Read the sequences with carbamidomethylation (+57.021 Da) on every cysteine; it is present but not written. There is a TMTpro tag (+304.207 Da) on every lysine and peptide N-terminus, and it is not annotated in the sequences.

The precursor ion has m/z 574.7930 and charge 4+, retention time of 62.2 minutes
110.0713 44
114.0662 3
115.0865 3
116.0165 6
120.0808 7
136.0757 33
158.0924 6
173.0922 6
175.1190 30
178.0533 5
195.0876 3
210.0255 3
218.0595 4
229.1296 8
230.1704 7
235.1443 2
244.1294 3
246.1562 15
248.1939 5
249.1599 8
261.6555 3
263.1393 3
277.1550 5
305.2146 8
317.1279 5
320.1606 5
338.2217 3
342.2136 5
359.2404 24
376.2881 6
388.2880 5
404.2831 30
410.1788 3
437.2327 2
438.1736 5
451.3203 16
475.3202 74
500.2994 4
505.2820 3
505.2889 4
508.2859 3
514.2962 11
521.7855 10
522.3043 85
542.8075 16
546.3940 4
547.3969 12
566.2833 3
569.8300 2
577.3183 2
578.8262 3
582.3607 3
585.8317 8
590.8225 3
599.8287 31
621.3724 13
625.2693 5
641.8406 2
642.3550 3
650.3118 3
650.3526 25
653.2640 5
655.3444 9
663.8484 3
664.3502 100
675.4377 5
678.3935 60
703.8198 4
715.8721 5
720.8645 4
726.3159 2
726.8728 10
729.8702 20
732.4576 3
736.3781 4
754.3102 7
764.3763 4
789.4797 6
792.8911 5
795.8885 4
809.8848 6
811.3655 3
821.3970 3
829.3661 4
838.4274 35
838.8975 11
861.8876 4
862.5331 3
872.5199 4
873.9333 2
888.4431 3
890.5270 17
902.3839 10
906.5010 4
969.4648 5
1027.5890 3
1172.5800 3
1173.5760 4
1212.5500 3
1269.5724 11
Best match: VAVTGGTHGNEMCGVYLAR
Match confidence: 99%
Chemical formula: C91[13C]7H159N27[15N]2O30S2; Intensity explained: 76%; Cleavages seen: 18 of 18; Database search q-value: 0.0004; Protein match: N-acyl-aromatic-L-amino acid amidohydrolase (carboxylate-forming) (Acy3, Q91XE4); Taxon: Mus musculus
Peak identities: 110.07 -> H immonium, 136.08 -> Y immonium, 158.09 -> y_1-NH3+, 175.12 -> y_1+, 195.09 -> int HG, 218.06 -> int CG, 229.13 -> y_2-NH3+, 235.14 -> int VY-CO, 246.16 -> y_2+, 249.16 -> int YL-CO, 261.66 -> y_4++, 263.14 -> int VY, 277.16 -> int YL, 305.21 -> cleaved tag, 317.13 -> int CGV, 320.16 -> int GVY, 342.21 -> y_3-NH3+, 359.24 -> y_3+, 376.29 -> a_1+, 404.28 -> b_1+, 410.18 -> int THGN, 438.17 -> int HGNE, 475.32 -> b_2+, 505.28 -> y_4-NH3+, 505.29 -> b_8-H2O++, 514.30 -> b_8++, 522.30 -> y_4+, 542.81 -> b_9++, 546.39 -> a_3+, 590.82 -> b_10-H2O++, 599.83 -> b_10++, 621.37 -> y_5+, 655.34 -> b_11-H2O++, 664.35 -> b_11++, 675.44 -> b_4+, 678.39 -> y_6+, 703.82 -> y_12++, 720.86 -> b_12-H2O++, 729.87 -> b_12++, 732.46 -> b_5+, 789.48 -> b_6+, 809.88 -> b_13++, 811.37 -> y_15++, 821.40 -> y_7-NH3+, 838.43 -> y_7+, 861.89 -> y_16++, 862.53 -> a_7+, 872.52 -> b_7-H2O+, 890.53 -> b_7+, 969.46 -> y_8+, 1027.59 -> b_8+, 1212.55 -> y_10+, 1269.57 -> y_11+

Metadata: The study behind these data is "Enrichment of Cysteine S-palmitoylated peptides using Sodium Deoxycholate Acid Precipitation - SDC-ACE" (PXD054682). The study's record names Acyrthosiphon pisum and Mus musculus. Sample conditions: material: tissue membrane protein fraction (pooled TMT mix of six tissues); tmt channels: kidney, heart, brain, liver, brown adipose tissue, white adipose tissue (2 replicates each), tissue mixture; extract: SDC-ACE enriched de-palmitoylated peptides; method: TMTpro labelling, high pH RP fractionation, Orbitrap Exploris 480, HCD; fraction: high pH fraction 04. Cleaved with trypsin. Fragmentation type: HCD.